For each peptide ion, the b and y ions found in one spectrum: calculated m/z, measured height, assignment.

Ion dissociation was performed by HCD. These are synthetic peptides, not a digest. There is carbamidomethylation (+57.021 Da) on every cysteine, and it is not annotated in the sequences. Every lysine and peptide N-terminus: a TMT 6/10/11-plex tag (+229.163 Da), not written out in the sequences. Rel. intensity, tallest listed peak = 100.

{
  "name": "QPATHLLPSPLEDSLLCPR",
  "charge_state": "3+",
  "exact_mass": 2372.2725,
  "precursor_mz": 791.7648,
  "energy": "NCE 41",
  "mz_values": [175.119, 272.172, 358.229, 382.716, 432.202, 439.258, 455.282, 526.319, 545.286, 627.366, 658.370, 745.403, 764.425, 860.429, 877.509, 989.472, 1102.556, 1199.609, 1286.641, 1383.694],
  "intensity_values": [6, 13, 54, 60, 6, 9, 4, 30, 6, 100, 3, 38, 27, 10, 9, 11, 5, 8, 3, 10],
  "ann": ["y1", "y2", "b1", "b5^2", "y3", "b6^2", "b2", "b3", "y4", "b4", "y5", "y6", "b5", "y7", "b6", "y8", "y9", "y10", "y11", "y12"]
}

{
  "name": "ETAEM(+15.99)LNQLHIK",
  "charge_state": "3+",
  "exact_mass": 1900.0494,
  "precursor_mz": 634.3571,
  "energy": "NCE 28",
  "mz_values": [313.713, 359.213, 370.255, 376.276, 434.284, 460.260, 489.360, 491.306, 531.298, 547.848, 621.366, 626.419, 660.340, 706.856, 721.405, 739.503, 763.398, 771.929, 807.376, 867.561, 920.460, 981.604, 1034.503, 1162.561, 1275.645],
  "intensity_values": [61, 4, 14, 73, 6, 3, 65, 12, 10, 4, 7, 100, 18, 40, 2, 20, 15, 2, 18, 4, 9, 3, 9, 8, 9],
  "ann": ["y3^2", "b1", "y4^2", "y1", "y5^2", "b2", "y2", "y6^2", "b3", "y7^2", "y8^2", "y3", "b4", "b10^2", "y10^2", "y4", "b11^2", "y11^2", "b5", "y5", "b6", "y6", "b7", "b8", "b9"]
}

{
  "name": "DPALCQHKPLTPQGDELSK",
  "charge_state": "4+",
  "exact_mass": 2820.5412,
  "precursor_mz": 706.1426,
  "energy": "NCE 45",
  "mz_values": [345.197, 376.276, 442.250, 463.308, 470.264, 502.615, 503.274, 513.287, 526.263, 540.310, 551.801, 576.392, 626.371, 704.892, 705.434, 753.419, 786.402, 809.961, 820.461, 860.484, 877.483, 914.460, 1005.541, 1051.519, 1102.594, 1203.642, 1223.644, 1413.779],
  "intensity_values": [84, 44, 13, 100, 16, 3, 2, 79, 8, 3, 2, 37, 69, 25, 28, 4, 33, 3, 7, 2, 29, 42, 6, 11, 13, 2, 2, 1],
  "ann": ["b1", "y1", "b2", "y2", "b8^3", "b9^3", "y7^2", "b3", "b7^2", "b10^3", "y8^2", "y3", "b4", "b8^2", "y4", "b9^2", "b5", "b10^2", "y5", "b11^2", "y6", "b6", "y7", "b7", "y8", "y9", "b18^2", "y11"]
}

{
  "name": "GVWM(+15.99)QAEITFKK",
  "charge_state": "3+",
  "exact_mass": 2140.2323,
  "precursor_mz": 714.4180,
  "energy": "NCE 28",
  "mz_values": [287.192, 367.270, 376.276, 386.260, 440.805, 491.328, 547.871, 572.339, 612.392, 647.910, 719.375, 733.534, 785.457, 878.497, 880.602, 883.489, 1047.513, 1094.734],
  "intensity_values": [11, 17, 47, 47, 26, 58, 100, 26, 21, 25, 21, 23, 21, 26, 19, 25, 17, 11],
  "ann": ["b1", "y2^2", "y1", "b2", "y3^2", "y4^2", "y5^2", "b3", "y6^2", "y7^2", "b4", "y2", "y9^2", "y10^2", "y3", "b11^2", "b7", "y5"]
}

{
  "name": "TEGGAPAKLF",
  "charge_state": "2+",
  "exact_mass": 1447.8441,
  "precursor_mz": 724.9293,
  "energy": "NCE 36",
  "mz_values": [331.218, 460.260, 517.282, 574.303, 585.848, 636.428, 642.390, 645.341, 707.465, 742.393, 804.518, 813.430, 875.555, 932.577, 989.598, 1118.641],
  "intensity_values": [31, 42, 19, 47, 81, 23, 41, 100, 7, 10, 99, 24, 12, 12, 39, 23],
  "ann": ["b1", "b2", "b3", "b4", "b8^2", "y3", "b9^2", "b5", "y4", "b6", "y5", "b7", "y6", "y7", "y8", "y9"]
}

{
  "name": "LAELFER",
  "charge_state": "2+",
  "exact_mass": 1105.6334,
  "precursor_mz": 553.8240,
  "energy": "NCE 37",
  "mz_values": [175.119, 304.162, 343.254, 414.291, 451.230, 543.334, 564.314, 656.418, 693.357, 764.394, 803.486, 932.529],
  "intensity_values": [100, 7, 26, 19, 6, 89, 34, 91, 9, 39, 43, 35],
  "ann": ["y1", "y2", "b1", "b2", "y3", "b3", "y4", "b4", "y5", "y6", "b5", "b6"]
}

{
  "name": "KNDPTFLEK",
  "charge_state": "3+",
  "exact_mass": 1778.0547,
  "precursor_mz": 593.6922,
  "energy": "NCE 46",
  "mz_values": [294.218, 351.239, 376.276, 408.753, 457.279, 505.318, 507.803, 581.337, 618.402, 701.471, 765.471, 816.498, 866.518, 963.571, 1014.598],
  "intensity_values": [4, 8, 26, 100, 4, 24, 7, 3, 18, 4, 11, 15, 4, 14, 2],
  "ann": ["b1^2", "b2^2", "y1", "b3^2", "b4^2", "y2", "b5^2", "b6^2", "y3", "b2", "y4", "b3", "y5", "y6", "b5"]
}

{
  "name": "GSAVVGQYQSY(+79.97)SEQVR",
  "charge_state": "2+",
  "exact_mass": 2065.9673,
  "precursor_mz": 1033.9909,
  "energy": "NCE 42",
  "mz_values": [175.119, 274.187, 287.192, 374.224, 402.246, 445.261, 531.289, 544.329, 618.321, 643.398, 700.419, 828.478, 861.350, 948.382, 991.541, 1119.600, 1206.632, 1239.504, 1424.584, 1523.653],
  "intensity_values": [45, 9, 20, 44, 22, 100, 5, 82, 7, 34, 15, 23, 2, 5, 7, 4, 1, 3, 5, 3],
  "ann": ["y1", "y2", "b1", "b2", "y3", "b3", "y4", "b4", "y5", "b5", "b6", "b7", "y6", "y7", "b8", "b9", "b10", "y9", "y11", "y12"]
}

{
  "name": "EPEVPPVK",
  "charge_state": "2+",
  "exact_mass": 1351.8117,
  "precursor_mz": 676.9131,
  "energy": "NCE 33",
  "mz_values": [335.228, 359.213, 376.276, 456.266, 475.344, 497.810, 572.397, 585.308, 669.450, 684.377, 768.518, 781.429, 977.551, 994.613],
  "intensity_values": [12, 70, 15, 2, 1, 1, 11, 27, 100, 41, 8, 2, 2, 24],
  "ann": ["y4^2", "b1", "y1", "b2", "y2", "y7^2", "y3", "b3", "y4", "b4", "y5", "b5", "b7", "y7"]
}